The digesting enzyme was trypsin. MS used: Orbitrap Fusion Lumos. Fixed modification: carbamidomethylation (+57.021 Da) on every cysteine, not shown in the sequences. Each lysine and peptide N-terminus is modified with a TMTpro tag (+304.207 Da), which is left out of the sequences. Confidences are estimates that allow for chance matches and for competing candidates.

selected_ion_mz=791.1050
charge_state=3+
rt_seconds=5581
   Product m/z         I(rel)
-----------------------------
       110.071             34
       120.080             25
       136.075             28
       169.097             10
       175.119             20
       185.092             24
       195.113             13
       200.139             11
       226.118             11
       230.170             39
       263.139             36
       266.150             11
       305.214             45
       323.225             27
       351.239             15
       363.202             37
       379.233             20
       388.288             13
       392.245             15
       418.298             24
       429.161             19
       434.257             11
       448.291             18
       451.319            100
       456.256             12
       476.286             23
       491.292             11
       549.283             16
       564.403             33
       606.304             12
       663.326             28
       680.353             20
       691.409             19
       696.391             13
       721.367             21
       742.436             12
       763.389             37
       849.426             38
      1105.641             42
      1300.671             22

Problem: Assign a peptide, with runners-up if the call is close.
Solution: EDGGQPPPALPSEDLLK, probability 99%

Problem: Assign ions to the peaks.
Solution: y1 (451.319) | tag ion (305.214) | y7 (1105.641) | internal PPPA (363.202) | y2 (564.403) | b4 (663.326) | internal PPPAL (476.286) | internal PPAL (379.233) | internal PSED (429.161) | b2 (549.283) | b3 (606.304) | y11++ (742.436) | b1 (434.257) | internal PPA (266.150)

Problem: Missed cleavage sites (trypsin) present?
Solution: None were missed.

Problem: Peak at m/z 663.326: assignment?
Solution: At m/z 663.326 the ion is b4, which denotes the first 4 residues (EDGG), charge 1+.

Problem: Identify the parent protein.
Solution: A-kinase anchor protein 9 (Akap9, Q70FJ1), residues 3221 to 3237.